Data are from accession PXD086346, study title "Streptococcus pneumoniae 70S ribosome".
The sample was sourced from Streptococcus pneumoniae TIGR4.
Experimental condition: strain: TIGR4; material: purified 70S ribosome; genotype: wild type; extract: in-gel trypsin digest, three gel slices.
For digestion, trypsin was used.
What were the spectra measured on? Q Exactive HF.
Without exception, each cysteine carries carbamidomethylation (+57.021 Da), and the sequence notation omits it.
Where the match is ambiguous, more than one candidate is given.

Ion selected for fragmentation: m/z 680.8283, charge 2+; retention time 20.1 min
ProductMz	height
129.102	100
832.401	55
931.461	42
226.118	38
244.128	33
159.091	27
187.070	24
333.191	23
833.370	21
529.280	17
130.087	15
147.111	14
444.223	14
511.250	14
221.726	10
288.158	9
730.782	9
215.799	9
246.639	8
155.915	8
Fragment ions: y1+ +K (147.11), y2+ +W (333.19), y7+ (832.40), y8+ +V (931.46), b2+ +DA (187.07), y1-H2O+ (129.10), y1-NH3+ (130.09), y3-NH3+ (444.22), b5-H2O+ (511.25), int(DK) (244.13), W immonium (159.09)
Sequence: DADKVGNAEQWK [90%]
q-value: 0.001; Source protein: PTS system glucose-specific EIICBA component (exp5, P35595); Position in protein: 505-516; Species: Streptococcus pneumoniae; Measured neutral mass: 1359.642 Da; Residues whose order the peaks leave open: D1-A2, D3-K4, G6-Q10